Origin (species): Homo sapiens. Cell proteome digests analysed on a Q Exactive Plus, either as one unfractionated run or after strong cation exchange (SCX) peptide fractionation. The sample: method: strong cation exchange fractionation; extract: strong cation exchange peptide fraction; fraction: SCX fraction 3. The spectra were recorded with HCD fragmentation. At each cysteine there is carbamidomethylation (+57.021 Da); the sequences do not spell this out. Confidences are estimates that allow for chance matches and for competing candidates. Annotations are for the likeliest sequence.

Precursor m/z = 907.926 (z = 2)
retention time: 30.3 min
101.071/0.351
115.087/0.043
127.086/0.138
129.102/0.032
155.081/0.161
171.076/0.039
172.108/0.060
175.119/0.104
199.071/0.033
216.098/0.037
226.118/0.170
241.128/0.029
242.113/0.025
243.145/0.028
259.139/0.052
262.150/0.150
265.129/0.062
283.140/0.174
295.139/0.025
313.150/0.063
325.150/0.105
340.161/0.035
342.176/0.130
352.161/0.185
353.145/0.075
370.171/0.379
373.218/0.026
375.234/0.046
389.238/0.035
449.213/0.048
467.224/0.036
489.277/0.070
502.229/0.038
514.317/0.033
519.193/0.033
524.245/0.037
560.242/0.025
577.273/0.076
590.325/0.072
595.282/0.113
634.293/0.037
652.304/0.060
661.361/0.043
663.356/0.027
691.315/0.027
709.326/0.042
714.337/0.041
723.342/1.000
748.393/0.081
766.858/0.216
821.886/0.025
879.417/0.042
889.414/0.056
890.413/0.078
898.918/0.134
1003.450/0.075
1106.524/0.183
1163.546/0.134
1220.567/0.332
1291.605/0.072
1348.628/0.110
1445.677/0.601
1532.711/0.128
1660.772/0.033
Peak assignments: 175.119 = y1 +R, 262.150 = y2 +S, 375.234 = y3 +L, 489.277 = y4 +N, 590.325 = y5 +T, 661.361 = y6 +A, 748.393 = y7 +S, 1106.524 = y10 +PTC, 1163.546 = y11 +G, 1220.567 = y12 +G, 1291.605 = y13 +A, 1348.628 = y14 +G, 1445.677 = y15 +P, 723.342 = y15++, 1532.711 = y16 +S, 766.858 = y16++, 1660.772 = y17 +Q, 879.417 = y18++ +P, 155.081 = b2 +GP, 283.140 = b3 +Q, 370.171 = b4 +S, 467.224 = b5 +P, 524.245 = b6 +G, 595.282 = b7 +A, 652.304 = b8 +G, 709.326 = b9 +G, 714.337 = y15-H2O++, 821.886 = y17-H2O++, 265.129 = b3-H2O, 352.161 = b4-H2O, 353.145 = b4-NH3, 449.213 = b5-H2O, 577.273 = b7-H2O, 634.293 = b8-H2O, 691.315 = b9-H2O, 889.414 = b11-H2O, 127.086 = a2, 342.176 = a4, 898.918 = precursor-H2O++, 216.098 = QS internal, 226.118 = PQ internal, 242.113 = SPG internal, 295.139 = PQS-H2O internal, 313.150 = PQS internal, 340.161 = PGAGG internal, 101.071 = imm(Q)
Top hit: GPQSPGAGGPTCSATNLSR - high
Modified residues: only the fixed ones
Elemental formula: C72H119N25O28S
Calculated monoisotopic mass: 1813.8377 Da
Explained intensity: 89%
Source protein: Serine/threonine-protein kinase N1 (PKN1, Q16512)
Organism: Homo sapiens